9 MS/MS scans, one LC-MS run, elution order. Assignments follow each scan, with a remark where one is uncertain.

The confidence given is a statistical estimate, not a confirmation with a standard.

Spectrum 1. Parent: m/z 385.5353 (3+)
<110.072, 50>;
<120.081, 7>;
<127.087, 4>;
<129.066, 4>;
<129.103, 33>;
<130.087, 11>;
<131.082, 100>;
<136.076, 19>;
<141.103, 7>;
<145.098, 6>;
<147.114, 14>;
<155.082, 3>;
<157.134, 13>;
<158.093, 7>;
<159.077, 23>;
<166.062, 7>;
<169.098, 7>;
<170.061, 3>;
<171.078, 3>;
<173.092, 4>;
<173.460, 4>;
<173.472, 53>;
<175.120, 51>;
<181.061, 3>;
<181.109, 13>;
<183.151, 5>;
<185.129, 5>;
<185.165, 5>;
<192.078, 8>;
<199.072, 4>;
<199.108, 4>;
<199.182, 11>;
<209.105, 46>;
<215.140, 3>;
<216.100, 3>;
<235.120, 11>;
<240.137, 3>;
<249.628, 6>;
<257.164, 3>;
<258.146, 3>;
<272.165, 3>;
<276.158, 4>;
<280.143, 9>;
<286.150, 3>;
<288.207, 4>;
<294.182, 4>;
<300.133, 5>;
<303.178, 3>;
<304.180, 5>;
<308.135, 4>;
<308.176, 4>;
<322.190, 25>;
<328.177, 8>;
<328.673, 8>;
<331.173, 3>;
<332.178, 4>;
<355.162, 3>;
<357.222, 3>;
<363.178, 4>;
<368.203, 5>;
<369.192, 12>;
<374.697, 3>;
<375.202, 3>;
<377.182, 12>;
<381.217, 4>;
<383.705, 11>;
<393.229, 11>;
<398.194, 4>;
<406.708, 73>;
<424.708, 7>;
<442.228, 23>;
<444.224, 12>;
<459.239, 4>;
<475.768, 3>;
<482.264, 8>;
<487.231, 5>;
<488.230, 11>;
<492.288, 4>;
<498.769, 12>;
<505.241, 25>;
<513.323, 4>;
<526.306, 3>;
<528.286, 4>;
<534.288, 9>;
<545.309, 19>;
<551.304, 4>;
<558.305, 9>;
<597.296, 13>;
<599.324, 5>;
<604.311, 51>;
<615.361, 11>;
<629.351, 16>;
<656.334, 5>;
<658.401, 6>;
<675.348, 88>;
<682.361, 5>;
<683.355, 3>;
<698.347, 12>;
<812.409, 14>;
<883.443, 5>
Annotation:
- 110.07: imm. H
- 131.08: a2
- 157.13: AL-CO internal
- 158.09: y1-NH3
- 159.08: b2
- 175.12: y1
- 181.11: AH-CO internal
- 185.13: AL internal
- 209.11: AH internal
- 272.17: b3
- 280.14: AHA internal
- 308.18: HAV internal
- 322.19: LAH internal
- 377.18: y3
- 393.23: ALAH internal
- 398.19: y7-NH3^2
- 406.71: y7^2
- 442.23: y8^2
- 487.23: y4-H2O
- 498.77: y9^2
- 505.24: y4
- 534.29: y10^2
- 551.30: b6
- 604.31: y5
- 675.35: y6
- 812.41: y7
- 883.44: y8
Suggested sequence: SALAHAVQS(+27.99)SR [0.45]; SALAHAVQSS(+27.99)R [0.45]

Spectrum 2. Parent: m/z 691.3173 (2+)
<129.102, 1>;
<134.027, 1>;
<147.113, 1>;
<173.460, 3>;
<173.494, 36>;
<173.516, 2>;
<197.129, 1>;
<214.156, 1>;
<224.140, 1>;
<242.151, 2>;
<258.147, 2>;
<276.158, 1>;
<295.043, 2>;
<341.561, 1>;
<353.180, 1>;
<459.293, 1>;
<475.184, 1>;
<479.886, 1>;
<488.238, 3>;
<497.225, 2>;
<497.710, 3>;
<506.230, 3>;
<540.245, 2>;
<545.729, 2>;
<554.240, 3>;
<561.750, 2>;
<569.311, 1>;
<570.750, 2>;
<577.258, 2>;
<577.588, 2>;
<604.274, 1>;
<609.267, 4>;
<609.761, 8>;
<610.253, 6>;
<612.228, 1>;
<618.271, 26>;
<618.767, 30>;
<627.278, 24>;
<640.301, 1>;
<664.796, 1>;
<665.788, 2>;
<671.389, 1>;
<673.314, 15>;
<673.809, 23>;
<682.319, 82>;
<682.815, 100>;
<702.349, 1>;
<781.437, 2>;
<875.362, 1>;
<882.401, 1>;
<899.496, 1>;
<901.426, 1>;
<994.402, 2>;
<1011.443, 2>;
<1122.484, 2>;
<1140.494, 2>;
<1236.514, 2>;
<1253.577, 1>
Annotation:
- 129.10: y1-H2O
- 147.11: y1
- 214.16: a2
- 224.14: b2-H2O
- 242.15: b2
- 258.15: y2-NH3
- 353.18: b3-H2O
- 459.29: y4
- 497.23: y8-H2O^2
- 497.71: y8-NH3^2
- 506.23: y8^2
- 561.75: y9-H2O^2
- 570.75: y9^2
- 618.77: y10-NH3^2
- 627.28: y10^2
- 682.32: p-H2O^2
- 682.82: p-NH3^2
- 882.40: y7
- 994.40: y8-NH3
- 1011.44: y8
- 1122.48: y9-H2O
- 1140.49: y9
- 1253.58: y10
Suggested sequence: QLEEEQQALQK with a calcium ion in place of two protons (+37.947 Da); the site is not settled [0.90]

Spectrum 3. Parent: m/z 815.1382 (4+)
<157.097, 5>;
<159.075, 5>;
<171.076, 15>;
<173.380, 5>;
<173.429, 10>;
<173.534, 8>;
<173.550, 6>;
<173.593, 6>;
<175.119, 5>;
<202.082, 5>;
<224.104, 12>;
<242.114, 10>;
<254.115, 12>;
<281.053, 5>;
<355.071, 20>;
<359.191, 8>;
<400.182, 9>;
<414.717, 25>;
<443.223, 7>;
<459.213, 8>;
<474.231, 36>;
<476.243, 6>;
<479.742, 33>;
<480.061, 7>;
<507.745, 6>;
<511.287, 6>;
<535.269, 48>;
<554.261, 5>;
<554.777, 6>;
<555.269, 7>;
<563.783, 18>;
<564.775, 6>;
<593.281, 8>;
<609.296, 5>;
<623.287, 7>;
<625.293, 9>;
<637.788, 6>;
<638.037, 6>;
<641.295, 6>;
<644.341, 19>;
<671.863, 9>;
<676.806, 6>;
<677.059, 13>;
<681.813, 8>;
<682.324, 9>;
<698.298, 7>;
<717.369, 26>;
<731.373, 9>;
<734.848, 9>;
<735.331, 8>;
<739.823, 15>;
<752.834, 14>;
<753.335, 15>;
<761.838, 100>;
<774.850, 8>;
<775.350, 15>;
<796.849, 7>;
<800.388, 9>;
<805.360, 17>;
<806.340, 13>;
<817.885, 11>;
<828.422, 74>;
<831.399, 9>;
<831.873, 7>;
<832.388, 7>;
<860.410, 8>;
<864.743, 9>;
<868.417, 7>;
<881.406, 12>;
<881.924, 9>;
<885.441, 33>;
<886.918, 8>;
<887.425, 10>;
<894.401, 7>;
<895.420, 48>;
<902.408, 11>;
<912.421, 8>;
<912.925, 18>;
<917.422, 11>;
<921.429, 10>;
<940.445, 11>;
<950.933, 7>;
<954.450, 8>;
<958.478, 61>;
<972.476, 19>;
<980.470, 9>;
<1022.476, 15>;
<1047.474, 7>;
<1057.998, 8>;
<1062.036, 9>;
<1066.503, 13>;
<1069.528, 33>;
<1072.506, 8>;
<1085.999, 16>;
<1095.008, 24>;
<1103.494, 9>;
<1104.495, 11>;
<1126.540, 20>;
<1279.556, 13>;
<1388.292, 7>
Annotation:
- 157.10: GV internal
- 159.08: GT internal
- 171.08: GP(+15.99) internal
- 175.12: y1
- 224.10: b3-H2O
- 242.11: b3
- 400.18: P(+15.99)GTAG internal
- 414.72: y8^2
- 443.22: y9^2
- 474.23: y4
- 511.29: P(+15.99)GVLGA internal
- 535.27: y11^2
- 554.78: y12-H2O^2
- 555.27: y12-NH3^2
- 563.78: y12^2
- 644.34: y6
- 731.37: y7
- 734.85: y16^2
- 774.85: b17^2
- 775.35: b17^2+i
- 828.42: y8
- 831.40: b18^2
- 860.41: y28^3
- 868.42: y9-NH3
- 885.44: y9
- 886.92: b20-NH3^2
- 887.43: b20-NH3^2+i
- 895.42: b20^2
- 954.45: y10-H2O
- 972.48: y10
- 980.47: b22^2
- 1022.48: b23-NH3^2
- 1058.00: b24-NH3^2
- 1066.50: b24^2
- 1069.53: y11
- 1086.00: b25-H2O^2
- 1095.01: b25^2
- 1126.54: y12
- 1279.56: b14
Suggested sequence: GPSGP(+15.99)P(+15.99)GPDGNKGEP(+15.99)GVLGAP(+15.99)GTAGPSGPSGLP(+15.99)GER [0.15]; GPSGPP(+15.99)GP(+15.99)DGNKGEP(+15.99)GVLGAP(+15.99)GTAGPSGPSGLP(+15.99)GER [0.15]; GP(+15.99)SGPP(+15.99)GPDGNKGEP(+15.99)GVLGAP(+15.99)GTAGPSGPSGLP(+15.99)GER [0.05]

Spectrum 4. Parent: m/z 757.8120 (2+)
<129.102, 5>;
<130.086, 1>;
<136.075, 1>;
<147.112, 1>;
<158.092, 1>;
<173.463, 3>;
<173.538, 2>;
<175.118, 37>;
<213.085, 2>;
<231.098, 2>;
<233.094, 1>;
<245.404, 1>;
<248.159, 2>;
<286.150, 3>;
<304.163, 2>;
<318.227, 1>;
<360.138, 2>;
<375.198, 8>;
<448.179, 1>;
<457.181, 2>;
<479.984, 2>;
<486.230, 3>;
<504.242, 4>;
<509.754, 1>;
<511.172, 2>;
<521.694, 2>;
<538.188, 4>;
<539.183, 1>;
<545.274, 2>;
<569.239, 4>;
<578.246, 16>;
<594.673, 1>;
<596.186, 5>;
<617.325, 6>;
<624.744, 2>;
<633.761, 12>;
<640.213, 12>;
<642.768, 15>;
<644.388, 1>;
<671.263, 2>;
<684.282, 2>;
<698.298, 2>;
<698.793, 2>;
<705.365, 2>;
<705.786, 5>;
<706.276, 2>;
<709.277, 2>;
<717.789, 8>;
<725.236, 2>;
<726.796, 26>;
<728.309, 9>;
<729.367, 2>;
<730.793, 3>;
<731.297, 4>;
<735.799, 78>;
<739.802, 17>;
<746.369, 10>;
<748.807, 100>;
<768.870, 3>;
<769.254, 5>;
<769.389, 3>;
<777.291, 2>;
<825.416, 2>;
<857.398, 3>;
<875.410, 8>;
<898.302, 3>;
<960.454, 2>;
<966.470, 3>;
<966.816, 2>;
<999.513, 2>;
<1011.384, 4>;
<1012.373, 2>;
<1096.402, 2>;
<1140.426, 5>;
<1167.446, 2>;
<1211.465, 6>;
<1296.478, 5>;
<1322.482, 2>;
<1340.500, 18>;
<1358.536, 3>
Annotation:
- 158.09: y1-NH3
- 175.12: y1
- 213.09: b2-H2O
- 231.10: b2
- 286.15: y2-H2O
- 304.16: y2
- 360.14: b3
- 375.20: y3
- 486.23: y4-H2O
- 504.24: y4
- 569.24: y9-H2O^2
- 578.25: y9^2
- 617.33: y5
- 633.76: y10-H2O^2
- 640.21: b5
- 642.77: y10^2
- 746.37: y6
- 748.81: p-H2O^2
- 769.25: b6
- 857.40: y7-H2O
- 875.41: y7
- 898.30: b7
- 1011.38: b8
- 1140.43: b9
- 1211.47: b10
- 1340.50: b11
Suggested sequence: TEELEEEIEAER plus a calcium ion in place of two protons (+37.947 Da), site not determined [0.90]

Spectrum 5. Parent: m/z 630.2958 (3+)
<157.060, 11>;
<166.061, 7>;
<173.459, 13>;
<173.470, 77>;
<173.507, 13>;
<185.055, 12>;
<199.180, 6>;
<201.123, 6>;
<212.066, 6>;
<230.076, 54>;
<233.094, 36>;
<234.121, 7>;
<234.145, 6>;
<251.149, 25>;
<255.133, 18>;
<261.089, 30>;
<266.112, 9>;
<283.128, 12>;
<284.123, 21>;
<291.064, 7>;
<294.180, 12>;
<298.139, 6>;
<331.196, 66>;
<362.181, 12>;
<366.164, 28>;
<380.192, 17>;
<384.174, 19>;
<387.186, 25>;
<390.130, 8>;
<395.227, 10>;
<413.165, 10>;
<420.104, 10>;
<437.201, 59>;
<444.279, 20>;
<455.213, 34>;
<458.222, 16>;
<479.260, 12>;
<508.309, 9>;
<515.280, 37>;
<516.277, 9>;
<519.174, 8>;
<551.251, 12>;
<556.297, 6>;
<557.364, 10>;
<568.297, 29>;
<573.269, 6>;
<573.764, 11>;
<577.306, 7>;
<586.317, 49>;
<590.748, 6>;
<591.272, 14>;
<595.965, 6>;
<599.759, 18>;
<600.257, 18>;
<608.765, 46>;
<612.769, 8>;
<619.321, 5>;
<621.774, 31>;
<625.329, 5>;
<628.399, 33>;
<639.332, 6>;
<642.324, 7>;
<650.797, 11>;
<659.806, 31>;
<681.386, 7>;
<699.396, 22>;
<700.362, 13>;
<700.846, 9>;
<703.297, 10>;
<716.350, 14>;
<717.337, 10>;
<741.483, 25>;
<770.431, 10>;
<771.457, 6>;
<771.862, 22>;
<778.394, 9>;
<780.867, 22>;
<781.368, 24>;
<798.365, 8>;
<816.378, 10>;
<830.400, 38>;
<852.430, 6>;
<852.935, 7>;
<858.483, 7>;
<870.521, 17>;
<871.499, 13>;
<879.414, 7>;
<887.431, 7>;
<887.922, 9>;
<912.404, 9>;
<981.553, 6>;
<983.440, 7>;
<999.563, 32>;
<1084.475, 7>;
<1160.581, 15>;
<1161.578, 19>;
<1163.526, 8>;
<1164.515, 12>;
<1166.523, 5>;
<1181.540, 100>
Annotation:
- 212.07: b2-H2O
- 230.08: b2
- 294.18: y2
- 362.18: EIH-H2O internal
- 380.19: EIH internal
- 395.23: y3
- 479.26: VEIH internal
- 508.31: y4
- 591.27: y10^2
- 650.80: y11-H2O^2
- 659.81: y11^2
- 716.35: y12^2
- 771.86: y13-H2O^2
- 780.87: y13^2
- 781.37: y13^2+i
- 798.37: y6
- 830.40: y14^2
- 879.41: y15-NH3^2
- 887.92: y15^2
- 912.40: y7
- 983.44: y8
- 1084.48: y9
- 1163.53: y10-H2O
- 1164.52: y10-NH3
- 1181.54: y10
Suggested sequence: NN(+0.98)VEIHPTANC(+58.01)EITFK [0.70]; N(+0.98)NVEIHPTANC(+58.01)EITFK [0.25]

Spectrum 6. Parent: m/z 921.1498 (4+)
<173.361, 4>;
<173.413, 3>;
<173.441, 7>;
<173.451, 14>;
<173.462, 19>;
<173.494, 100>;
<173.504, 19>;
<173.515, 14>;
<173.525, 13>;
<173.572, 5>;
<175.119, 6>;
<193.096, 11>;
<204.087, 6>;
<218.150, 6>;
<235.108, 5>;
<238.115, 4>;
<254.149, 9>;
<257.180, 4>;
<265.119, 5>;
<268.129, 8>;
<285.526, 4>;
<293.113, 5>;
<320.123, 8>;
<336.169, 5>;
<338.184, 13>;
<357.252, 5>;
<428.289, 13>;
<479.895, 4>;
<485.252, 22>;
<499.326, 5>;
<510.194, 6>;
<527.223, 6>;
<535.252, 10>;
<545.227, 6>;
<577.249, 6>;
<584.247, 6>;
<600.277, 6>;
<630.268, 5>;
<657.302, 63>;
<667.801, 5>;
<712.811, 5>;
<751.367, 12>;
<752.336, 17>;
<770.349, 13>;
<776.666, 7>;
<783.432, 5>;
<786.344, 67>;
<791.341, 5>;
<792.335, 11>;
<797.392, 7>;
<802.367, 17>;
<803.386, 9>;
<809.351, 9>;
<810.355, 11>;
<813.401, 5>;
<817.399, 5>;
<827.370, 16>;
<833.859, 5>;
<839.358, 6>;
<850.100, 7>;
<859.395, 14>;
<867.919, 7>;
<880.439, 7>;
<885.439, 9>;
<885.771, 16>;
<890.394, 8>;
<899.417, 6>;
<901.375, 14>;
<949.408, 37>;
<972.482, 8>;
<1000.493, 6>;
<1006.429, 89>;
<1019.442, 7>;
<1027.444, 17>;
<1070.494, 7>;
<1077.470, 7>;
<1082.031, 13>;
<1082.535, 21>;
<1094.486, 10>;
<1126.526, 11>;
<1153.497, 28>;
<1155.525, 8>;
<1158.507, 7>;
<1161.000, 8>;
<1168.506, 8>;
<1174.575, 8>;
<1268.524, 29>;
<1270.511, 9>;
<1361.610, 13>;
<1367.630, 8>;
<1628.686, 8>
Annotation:
- 175.12: y1
- 265.12: YE-CO internal
- 268.13: GPP(+15.99) internal
- 293.11: YE internal
- 320.12: DFG internal
- 338.18: y2
- 485.25: y3
- 527.22: b6-H2O
- 535.25: PP(+15.99)GP(+15.99)PG internal
- 545.23: b6
- 577.25: y9^2
- 584.25: b7-H2O
- 600.28: y4
- 657.30: y5
- 752.34: b9-H2O
- 770.35: b9
- 786.34: y6
- 809.35: b10-H2O
- 827.37: b10
- 949.41: y7
- 1006.43: y8
- 1019.44: b12-H2O
- 1027.44: y19^2
- 1077.47: b13-NH3
- 1094.49: b13
- 1153.50: y9
- 1161.00: y22^2
- 1268.52: y10
- 1361.61: b16
Suggested sequence: GSQGSQGPAGPP(+15.99)GP(+15.99)PGP(+15.99)PGP(+15.99)PGPSGGGYDFGYEGDFYR [0.05]; GSQGSQGPAGP(+15.99)PGP(+15.99)PGPP(+15.99)GP(+15.99)PGPSGGGYDFGYEGDFYR [0.05]; GSQGSQGPAGP(+15.99)PGP(+15.99)PGP(+15.99)PGPP(+15.99)GPSGGGYDFGYEGDFYR [0.05]; GSQGSQGPAGP(+15.99)PGPP(+15.99)GP(+15.99)PGP(+15.99)PGPSGGGYDFGYEGDFYR [0.05]

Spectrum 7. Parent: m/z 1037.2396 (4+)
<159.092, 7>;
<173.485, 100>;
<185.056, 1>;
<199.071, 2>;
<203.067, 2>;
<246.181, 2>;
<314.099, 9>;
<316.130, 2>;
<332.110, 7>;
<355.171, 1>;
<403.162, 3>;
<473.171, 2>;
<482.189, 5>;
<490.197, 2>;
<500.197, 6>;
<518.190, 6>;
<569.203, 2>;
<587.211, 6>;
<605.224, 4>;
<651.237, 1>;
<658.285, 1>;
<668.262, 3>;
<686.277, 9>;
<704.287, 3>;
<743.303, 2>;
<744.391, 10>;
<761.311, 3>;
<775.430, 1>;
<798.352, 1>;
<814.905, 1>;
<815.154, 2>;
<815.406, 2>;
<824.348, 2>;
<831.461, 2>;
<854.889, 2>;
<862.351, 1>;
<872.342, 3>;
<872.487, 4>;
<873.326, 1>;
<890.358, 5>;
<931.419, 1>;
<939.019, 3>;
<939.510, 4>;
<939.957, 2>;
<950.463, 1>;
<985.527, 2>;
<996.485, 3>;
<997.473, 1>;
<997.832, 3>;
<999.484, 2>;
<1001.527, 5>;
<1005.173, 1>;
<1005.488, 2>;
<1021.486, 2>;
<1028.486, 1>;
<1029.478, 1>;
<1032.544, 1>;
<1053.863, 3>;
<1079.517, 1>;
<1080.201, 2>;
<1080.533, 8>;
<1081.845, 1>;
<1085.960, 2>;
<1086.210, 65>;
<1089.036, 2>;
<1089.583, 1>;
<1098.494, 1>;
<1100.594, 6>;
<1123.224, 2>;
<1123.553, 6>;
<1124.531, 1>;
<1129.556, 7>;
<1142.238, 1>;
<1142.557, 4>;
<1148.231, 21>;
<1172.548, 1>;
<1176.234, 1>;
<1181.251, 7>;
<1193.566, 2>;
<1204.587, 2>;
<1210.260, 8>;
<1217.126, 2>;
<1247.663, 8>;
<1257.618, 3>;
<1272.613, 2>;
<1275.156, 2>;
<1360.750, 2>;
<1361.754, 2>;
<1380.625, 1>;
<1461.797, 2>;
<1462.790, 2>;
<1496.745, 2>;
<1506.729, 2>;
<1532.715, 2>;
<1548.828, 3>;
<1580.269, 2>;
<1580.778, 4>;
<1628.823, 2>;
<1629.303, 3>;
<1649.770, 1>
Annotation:
- 159.09: imm. W
- 185.06: b2-H2O
- 203.07: b2
- 246.18: y2
- 314.10: b3-H2O
- 316.13: EW internal
- 332.11: b3
- 403.16: SEW internal
- 490.20: a4
- 518.19: b4
- 587.21: b5-H2O
- 605.22: b5
- 686.28: b6-H2O
- 704.29: b6
- 743.30: b7-H2O
- 744.39: y7
- 761.31: b7
- 831.46: y15^2
- 872.34: b8-H2O
- 872.49: y8
- 890.36: b8
- 939.02: y17^2
- 997.83: y27^3
- 1001.53: y9
- 1053.86: y29^3
- 1080.53: y20-NH3^2
- 1086.21: y30^3
- 1100.59: y10
- 1148.23: y32^3
- 1181.25: y33^3
- 1210.26: y34^3
- 1217.13: y22^2
- 1247.66: y11
- 1360.75: y12
- 1361.75: y12+i
- 1461.80: y13
- 1462.79: y13+i
- 1548.83: y14
- 1580.27: y29^2
- 1580.78: y29^2+i
- 1628.82: y30^2
Suggested sequence: DSEWSVGEPPAGEEQDKQNAN(+0.98)SQLSTLFVEKPQSGEVK [0.45]; DSEWSVGEPPAGEEQDKQN(+0.98)ANSQLSTLFVEKPQSGEVK [0.40]; DSEWSVGEPPAGEEQDKQNANSQ(+0.98)LSTLFVEKPQSGEVK [0.05]; DSEWSVGEPPAGEEQDKQ(+0.98)NANSQLSTLFVEKPQSGEVK [0.05]

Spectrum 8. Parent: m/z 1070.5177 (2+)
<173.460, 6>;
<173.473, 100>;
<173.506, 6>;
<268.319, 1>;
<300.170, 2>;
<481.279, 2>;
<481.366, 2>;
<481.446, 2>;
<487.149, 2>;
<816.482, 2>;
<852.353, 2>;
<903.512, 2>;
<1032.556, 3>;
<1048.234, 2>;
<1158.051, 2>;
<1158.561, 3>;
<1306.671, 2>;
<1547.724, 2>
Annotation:
- 300.17: b2
- 816.48: y8
- 852.35: b6
- 903.51: y9
- 1032.56: y10
Suggested sequence: LWYC(+58.01)DLQQESN(+0.98)GITGILK [0.75]

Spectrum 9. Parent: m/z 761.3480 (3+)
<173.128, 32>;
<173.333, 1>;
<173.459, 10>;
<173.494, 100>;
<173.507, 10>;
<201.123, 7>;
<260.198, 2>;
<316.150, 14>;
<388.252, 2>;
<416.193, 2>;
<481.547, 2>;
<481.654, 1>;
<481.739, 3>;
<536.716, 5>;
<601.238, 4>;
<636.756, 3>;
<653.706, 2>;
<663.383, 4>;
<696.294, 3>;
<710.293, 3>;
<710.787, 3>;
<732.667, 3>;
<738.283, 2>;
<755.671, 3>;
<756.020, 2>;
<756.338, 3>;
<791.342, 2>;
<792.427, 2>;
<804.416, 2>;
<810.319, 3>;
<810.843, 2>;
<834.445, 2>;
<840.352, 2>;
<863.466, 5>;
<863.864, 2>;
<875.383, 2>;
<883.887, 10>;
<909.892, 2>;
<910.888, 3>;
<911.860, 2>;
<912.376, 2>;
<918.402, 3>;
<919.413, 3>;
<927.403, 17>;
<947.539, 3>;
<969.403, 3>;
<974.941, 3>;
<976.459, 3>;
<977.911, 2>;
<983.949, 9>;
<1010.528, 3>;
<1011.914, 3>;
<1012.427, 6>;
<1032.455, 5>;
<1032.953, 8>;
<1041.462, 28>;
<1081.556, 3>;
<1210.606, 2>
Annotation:
- 173.13: a2
- 201.12: b2
- 260.20: y2
- 316.15: b3
- 388.25: y3
- 663.38: y5
- 755.67: p-NH3^3
- 791.34: y13^2
- 792.43: y6
- 863.47: y7
- 875.38: y15-NH3^2
- 883.89: y15^2
- 918.40: y16-H2O^2
- 927.40: y16^2
- 974.94: y17-H2O^2
- 983.95: y17^2
- 1010.53: y8
- 1032.46: y18-H2O^2
- 1032.95: y18-NH3^2
- 1041.46: y18^2
- 1081.56: y9
- 1210.61: y10
Suggested sequence: SLDLSGQAFDEAFAEFQQLK with a calcium ion in place of two protons (+37.947 Da) (unlocalised) [0.90]

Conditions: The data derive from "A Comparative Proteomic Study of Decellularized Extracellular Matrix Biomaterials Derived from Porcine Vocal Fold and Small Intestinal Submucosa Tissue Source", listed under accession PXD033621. In terms of species, the sample is from Sus scrofa. The study compares the proteomes of decellularized extracellular matrix (dECM) biomaterials from two porcine tissue sources. Native vocal fold tissue, vocal fold dECM, and a commercial small intestinal submucosa dECM were each analysed in six runs. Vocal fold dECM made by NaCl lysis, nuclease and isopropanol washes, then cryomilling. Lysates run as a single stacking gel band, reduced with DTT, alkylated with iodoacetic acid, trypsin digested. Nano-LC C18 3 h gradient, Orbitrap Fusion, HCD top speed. Sample conditions: material: vocal fold; treatment: native (not decellularized). The protease here was trypsin. Instrument for these spectra: Orbitrap Fusion.